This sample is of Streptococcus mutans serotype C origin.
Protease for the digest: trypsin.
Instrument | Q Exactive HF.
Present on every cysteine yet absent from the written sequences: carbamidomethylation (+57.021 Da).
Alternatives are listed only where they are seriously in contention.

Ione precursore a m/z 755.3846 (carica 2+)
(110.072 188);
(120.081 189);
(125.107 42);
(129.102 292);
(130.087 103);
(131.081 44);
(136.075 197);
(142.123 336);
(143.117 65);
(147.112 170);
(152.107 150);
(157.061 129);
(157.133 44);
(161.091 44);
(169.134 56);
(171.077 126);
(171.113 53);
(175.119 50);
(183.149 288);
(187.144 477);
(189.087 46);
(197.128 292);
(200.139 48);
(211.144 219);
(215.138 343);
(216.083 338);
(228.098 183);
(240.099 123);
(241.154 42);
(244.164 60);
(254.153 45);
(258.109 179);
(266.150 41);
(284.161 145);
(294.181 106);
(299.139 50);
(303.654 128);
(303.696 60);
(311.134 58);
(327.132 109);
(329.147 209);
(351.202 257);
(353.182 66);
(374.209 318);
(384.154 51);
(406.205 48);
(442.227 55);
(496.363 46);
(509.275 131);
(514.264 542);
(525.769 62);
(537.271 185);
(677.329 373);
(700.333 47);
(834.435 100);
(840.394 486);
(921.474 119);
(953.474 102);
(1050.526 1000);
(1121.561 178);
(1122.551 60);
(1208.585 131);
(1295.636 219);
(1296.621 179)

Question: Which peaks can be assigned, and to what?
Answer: y(1) +K 147.112; y(2) +F 294.181; y(3) +G 351.202; y(4) +Y 514.264; y(5) +Y 677.329; y(6) +Y 840.394; y(7) +I 953.474; y(8) +P 1050.526; y(8)^2 525.769; y(9) +A 1121.561; y(10) +S 1208.585; y(11) +S 1295.636; b(2) +LT 215.138; y(1)-18 129.102; y(1)-17 130.087; b(2)-18 197.128; b(3)-18 284.161; b(5)-18 442.227; a(2) 187.144; internal TS-28 161.091; internal TS-18 171.077; internal PI-28 183.149; internal TS 189.087; internal PI 211.144; internal YY-28 299.139; internal YY 327.132; internal PIY 374.209; internal YYG 384.154; internal PIYY 537.271; internal PIYYY 700.333; imm F 120.081; imm Y 136.075

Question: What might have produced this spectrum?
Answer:
1. LTSSAPIYYYGFK (confidence 0.99)

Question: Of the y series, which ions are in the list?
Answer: y1, y2, y3, y4, y5, y6, y7, y8, y9, y10 and y11.

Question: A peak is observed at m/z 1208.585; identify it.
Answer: At m/z 1208.585: y(10), corresponding to the last 10 residues (SAPIYYYGFK), charge 1+.